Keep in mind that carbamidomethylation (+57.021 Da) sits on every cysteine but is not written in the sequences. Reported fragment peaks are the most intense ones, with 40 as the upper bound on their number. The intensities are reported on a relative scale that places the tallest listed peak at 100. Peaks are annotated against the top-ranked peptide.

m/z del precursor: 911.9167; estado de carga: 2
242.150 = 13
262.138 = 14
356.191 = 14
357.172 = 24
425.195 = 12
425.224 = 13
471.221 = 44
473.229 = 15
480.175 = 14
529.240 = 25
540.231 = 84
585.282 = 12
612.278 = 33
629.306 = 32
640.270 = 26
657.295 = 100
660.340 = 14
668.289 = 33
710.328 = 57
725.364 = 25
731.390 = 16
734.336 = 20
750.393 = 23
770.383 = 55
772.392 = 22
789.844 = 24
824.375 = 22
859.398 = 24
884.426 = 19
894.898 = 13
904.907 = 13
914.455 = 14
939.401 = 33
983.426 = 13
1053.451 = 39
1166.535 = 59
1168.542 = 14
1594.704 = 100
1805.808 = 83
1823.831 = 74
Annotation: 262.14 y2 | 425.20 y3 | 540.23 y4 | 710.33 y6 | 824.38 y7 | 939.40 y8 | 1053.45 y9 | 1166.54 y10 | 1594.70 y13 | 357.17 b3 | 471.22 b4 | 657.30 b5 | 770.38 b6 | 884.43 b7 | 668.29 y11-NH3^2+ | 640.27 b5-NH3 | 629.31 a5 | 242.15 internal LQ | 356.19 internal LQN | 529.24 internal WLND
Candidates, best first:
- DLQNWLNDNGIDYDK | 99%
Modifications: none
Elemental formula: C79H115N21O29
Calculated monoisotopic mass: 1821.8170 Da
Explained intensity: 63%
Protein match: Meiotic sister chromatid recombination protein 1 (MSC1, Q03104)
Observed mass: 1821.819 Da

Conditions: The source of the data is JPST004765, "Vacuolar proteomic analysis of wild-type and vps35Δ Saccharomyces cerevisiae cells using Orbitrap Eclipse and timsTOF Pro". Origin (species): Saccharomyces cerevisiae. Sample conditions: strain: BY4741; material: isolated vacuoles; genotype: wild type; time: stationary phase. Proteolysis: trypsin.